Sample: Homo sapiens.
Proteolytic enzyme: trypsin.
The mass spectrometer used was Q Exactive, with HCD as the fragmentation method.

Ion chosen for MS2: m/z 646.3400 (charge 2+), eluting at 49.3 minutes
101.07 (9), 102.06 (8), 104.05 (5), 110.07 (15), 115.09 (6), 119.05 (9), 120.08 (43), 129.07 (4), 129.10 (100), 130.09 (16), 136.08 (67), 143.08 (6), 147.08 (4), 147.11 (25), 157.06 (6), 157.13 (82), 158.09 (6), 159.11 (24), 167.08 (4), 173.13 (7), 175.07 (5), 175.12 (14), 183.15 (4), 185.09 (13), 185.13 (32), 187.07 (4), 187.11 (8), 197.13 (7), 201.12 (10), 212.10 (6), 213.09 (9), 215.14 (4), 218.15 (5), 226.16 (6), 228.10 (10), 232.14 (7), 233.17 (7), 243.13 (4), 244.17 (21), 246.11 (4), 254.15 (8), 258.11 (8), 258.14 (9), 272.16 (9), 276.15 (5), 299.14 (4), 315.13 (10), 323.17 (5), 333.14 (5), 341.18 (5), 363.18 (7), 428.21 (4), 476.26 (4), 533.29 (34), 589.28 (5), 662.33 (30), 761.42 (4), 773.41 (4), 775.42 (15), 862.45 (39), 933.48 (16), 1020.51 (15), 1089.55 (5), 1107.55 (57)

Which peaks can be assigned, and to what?
immonium E	102.06
immonium M	104.05
internal SS-CO	147.08
internal SS-H2O	157.06
a2	157.13
y1-NH3	158.09
internal IS-CO	173.13
internal SS	175.07
y1	175.12
b2	185.13
internal EG	187.07
internal IS	201.12
internal IE-CO	215.14
internal SSA-H2O	228.10
y2	232.14
internal IE	243.13
a3	244.17
internal SSA	246.11
b3-H2O	254.15
b3	272.16
internal SSAS	333.14
b4-H2O	341.18
y3	363.18
y4	476.26
y5	533.29
y6	662.33
y7	775.42
y8	862.45
y9	933.48
y10	1020.51
y11	1107.55

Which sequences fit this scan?
AISSASIEGLMGR, 99%

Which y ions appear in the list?
y1, y2, y3, y4, y5, y6, y7, y8, y9, y10 and y11.

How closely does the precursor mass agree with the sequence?
The calculated m/z equals 646.3374; accordingly, the error equals +4.1 ppm.

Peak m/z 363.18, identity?
What appears at m/z 363.18 is y3, namely the last 3 residues (MGR), charge 1+.